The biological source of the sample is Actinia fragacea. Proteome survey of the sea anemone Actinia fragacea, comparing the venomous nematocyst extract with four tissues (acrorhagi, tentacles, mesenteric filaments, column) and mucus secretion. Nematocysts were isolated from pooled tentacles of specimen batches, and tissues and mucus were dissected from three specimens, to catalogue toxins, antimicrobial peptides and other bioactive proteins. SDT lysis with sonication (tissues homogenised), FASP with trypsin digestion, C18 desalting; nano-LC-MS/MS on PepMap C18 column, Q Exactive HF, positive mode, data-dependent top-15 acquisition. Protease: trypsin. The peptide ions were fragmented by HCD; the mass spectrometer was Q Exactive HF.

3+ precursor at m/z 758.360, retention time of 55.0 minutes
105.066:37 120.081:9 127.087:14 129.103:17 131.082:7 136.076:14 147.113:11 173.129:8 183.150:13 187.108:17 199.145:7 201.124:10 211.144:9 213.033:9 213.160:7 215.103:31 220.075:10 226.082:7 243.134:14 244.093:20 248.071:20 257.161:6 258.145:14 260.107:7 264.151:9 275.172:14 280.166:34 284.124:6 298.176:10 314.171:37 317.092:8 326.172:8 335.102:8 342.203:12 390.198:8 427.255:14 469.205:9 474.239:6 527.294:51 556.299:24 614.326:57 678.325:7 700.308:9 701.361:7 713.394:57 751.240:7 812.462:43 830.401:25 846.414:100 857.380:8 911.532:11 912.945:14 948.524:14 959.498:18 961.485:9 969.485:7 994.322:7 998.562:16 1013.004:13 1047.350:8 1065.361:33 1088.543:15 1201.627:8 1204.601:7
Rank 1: VC[+57.0215]DC[+57.0215]SEAGDAPLSVVVSPPTGR
Posterior probability: 0.90
Modifications: carbamidomethylation on C2 and carbamidomethylation on C4
Calculated monoisotopic mass: 2272.0464 Da
Explained intensity: 35%
Protein: Filamin-A-like (LOC116305872, A0A6P8IWE9)
Position in protein: 1348-1369
Neutral mass: 2272.058 Da
Residues the ladder does not order: V1-C2, D3-E6, A7-D9, P11-L12, P18-R22
Explained peaks:
105.066 37 unknown
120.081 9 unknown
127.087 14 unknown
129.103 17 unknown
131.082 7 unknown
136.076 14 unknown
147.113 11 unknown
173.129 8 unknown
183.150 13 unknown
187.108 17 unknown
199.145 7 unknown
201.124 10 unknown
211.144 9 unknown
213.033 9 unknown
213.160 7 unknown
215.103 31 unknown
220.075 10 unknown
226.082 7 unknown
243.134 14 unknown
244.093 20 int AGD
248.071 20 unknown
257.161 6 unknown
258.145 14 unknown
260.107 7 b2
264.151 9 y5++
275.172 14 unknown
280.166 34 int PLS-H2O
284.124 6 int DAP
298.176 10 int PLS
314.171 37 unknown
317.092 8 unknown
326.172 8 unknown
335.102 8 unknown
342.203 12 unknown
390.198 8 unknown
427.255 14 unknown
469.205 9 unknown
474.239 6 unknown
527.294 51 y5
556.299 24 unknown
614.326 57 y6
678.325 7 unknown
700.308 9 unknown
701.361 7 unknown
713.394 57 y7
751.240 7 b6
812.462 43 y8
830.401 25 unknown
846.414 100 unknown
857.380 8 unknown
911.532 11 y9
912.945 14 unknown
948.524 14 unknown
959.498 18 unknown
961.485 9 unknown
969.485 7 unknown
994.322 7 b9
998.562 16 y10
1013.004 13 unknown
1047.350 8 b10-H2O
1065.361 33 b10
1088.543 15 unknown
1201.627 8 unknown
1204.601 7 unknown